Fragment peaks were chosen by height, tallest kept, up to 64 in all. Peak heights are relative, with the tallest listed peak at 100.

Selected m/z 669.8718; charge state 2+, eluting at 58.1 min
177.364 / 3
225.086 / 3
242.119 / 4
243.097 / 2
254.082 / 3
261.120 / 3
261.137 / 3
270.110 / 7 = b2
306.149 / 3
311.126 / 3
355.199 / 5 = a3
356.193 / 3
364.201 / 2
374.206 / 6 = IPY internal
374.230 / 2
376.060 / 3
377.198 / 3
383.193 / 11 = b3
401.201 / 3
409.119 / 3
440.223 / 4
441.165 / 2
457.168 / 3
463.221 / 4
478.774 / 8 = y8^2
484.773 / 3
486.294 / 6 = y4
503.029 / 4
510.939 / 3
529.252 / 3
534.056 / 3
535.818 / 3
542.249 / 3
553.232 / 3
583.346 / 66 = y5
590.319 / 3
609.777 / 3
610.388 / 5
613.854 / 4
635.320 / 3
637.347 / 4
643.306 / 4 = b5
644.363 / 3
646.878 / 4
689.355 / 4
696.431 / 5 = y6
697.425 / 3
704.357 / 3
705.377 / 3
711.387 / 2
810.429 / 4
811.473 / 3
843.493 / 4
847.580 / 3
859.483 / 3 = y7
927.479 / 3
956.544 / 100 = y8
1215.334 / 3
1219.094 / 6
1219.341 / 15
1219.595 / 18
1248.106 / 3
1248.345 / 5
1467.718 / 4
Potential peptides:
* (cam)-DPIPYLPPLEK (70%)
Observed mass: 1337.729 Da

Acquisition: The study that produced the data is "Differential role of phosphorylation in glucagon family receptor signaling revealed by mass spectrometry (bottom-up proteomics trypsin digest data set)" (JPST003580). Sample from Homo sapiens. Sample conditions: strain: FreeStyle 293-F; material: cells; treatment: glucagon (1-29); dose: 1 µM; time: 10 min. Enzyme: trypsin.